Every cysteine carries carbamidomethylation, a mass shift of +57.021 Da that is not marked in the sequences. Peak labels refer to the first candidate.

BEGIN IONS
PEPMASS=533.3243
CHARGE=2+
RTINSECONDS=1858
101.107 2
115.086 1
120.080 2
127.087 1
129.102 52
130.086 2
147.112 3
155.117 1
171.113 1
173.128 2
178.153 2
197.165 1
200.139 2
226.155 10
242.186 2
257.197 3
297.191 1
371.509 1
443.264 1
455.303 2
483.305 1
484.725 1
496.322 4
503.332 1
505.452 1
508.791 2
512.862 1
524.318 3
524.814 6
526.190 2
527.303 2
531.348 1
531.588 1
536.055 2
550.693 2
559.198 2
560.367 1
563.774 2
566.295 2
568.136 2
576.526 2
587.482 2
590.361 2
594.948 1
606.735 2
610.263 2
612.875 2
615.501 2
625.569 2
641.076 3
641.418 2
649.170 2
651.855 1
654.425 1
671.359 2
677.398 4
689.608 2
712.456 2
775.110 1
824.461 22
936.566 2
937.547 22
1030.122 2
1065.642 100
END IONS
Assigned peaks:
101.107,a1
120.080,imm F
129.102,y1-H2O
130.086,y1-NH3
147.112,y1
242.186,b2
503.332,y4
524.318,prec-H2O^2+
524.814,prec-NH3^2+
590.361,y5
677.398,y6
824.461,y7
937.547,y8
1065.642,prec
Likeliest peptide: KLFSSLRSK, confident, 98%
Modifications: none
Elemental formula: C48H84N14O13
Intensity explained: 70%
Bonds covered: 6 of 8
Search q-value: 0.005
Protein's organism: Homo sapiens
Precursor neutral mass: 1064.634 Da
Residues the ladder does not order: L6-S8

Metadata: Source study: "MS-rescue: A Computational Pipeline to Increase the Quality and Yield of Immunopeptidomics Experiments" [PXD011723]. Organism of origin: Homo sapiens. Which protease was used? None; the peptides were measured undigested. Instrument of acquisition: Orbitrap Fusion Lumos.